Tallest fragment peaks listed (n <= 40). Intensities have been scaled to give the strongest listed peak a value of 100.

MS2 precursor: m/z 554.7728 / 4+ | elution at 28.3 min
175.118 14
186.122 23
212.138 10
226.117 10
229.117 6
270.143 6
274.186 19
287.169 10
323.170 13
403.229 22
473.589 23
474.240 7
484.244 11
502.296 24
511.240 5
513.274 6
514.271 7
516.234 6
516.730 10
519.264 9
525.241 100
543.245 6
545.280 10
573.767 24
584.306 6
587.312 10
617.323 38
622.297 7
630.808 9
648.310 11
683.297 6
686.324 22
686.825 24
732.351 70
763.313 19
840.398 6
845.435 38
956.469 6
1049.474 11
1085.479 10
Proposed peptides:
1. (cam)-KTPGNDHQNPPQIDDVEVR [0.70]
2. K(cam)TPGNDHQNPPQIDDVEVR [0.15]
3. something unlisted [0.15]
Too few site-determining ions to place the modification firmly.
Measured neutral mass: 2215.062 Da
Fragment matches (top candidate):
175.118: y1
186.122: b1
226.117: PQ internal
229.117: ID internal
270.143: b2-NH3
274.186: y2
287.169: b2
323.170: PPQ internal
403.229: y3
502.296: y4
516.234: b9-H2O²⁺
516.730: b9-NH3²⁺
525.241: b9²⁺
573.767: b10²⁺
584.306: y10²⁺
617.323: y5
622.297: b11²⁺
648.310: b17³⁺
686.324: b12²⁺
686.825: b12²⁺ iso1
732.351: y6
845.435: y7
956.469: y8-NH3
1049.474: b9

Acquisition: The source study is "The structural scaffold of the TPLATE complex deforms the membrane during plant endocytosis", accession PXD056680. organism=Arabidopsis thaliana. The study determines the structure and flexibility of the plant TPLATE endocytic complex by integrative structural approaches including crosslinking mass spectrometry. Cleavage enzyme: trypsin.